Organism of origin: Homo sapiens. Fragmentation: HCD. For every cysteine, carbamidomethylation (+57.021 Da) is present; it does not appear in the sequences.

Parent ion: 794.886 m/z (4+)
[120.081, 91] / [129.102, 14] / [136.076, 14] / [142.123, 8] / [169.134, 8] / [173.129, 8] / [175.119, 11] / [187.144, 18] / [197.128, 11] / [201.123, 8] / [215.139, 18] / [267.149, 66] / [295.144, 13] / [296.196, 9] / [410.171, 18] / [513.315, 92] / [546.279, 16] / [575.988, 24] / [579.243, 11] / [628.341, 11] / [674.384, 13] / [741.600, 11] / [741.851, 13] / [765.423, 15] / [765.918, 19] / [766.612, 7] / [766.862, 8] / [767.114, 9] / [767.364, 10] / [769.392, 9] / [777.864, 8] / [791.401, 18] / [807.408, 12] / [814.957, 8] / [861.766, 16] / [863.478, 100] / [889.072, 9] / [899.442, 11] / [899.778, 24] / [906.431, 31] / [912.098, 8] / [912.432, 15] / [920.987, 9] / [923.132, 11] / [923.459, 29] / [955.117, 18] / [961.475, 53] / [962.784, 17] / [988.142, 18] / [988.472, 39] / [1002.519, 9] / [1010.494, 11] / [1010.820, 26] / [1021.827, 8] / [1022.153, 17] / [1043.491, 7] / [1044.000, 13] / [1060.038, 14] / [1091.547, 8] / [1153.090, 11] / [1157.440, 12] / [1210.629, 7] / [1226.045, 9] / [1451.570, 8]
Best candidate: FFDANYDGKDYNPLLARQGQDVAPPPNPG
Chance of being right: 0.90
Could also be: nothing close
Chemical formula: C143H206N38O45
Intensity explained: 33%
Protein: Microtubule-associated protein RP/EB family member 3 (MAPRE3, Q9UPY8)
Location: 114-142
Taxon: Homo sapiens
Measured neutral mass: 3175.515 Da
Peak labels:
  920.987 y18(2+)
  1002.519 y19(2+)
  1060.038 y20(2+)
  923.132 y26(3+)
  961.475 y27(3+)
  1010.494 y28(3+)
  295.144 b2
  410.171 b3
  899.442 b24(3+)
  267.149 a2
  120.081 immonium F
  136.076 immonium Y
  899.778 b24(3+)+i
  923.459 y26(3+)+i
  1010.820 y28(3+)+i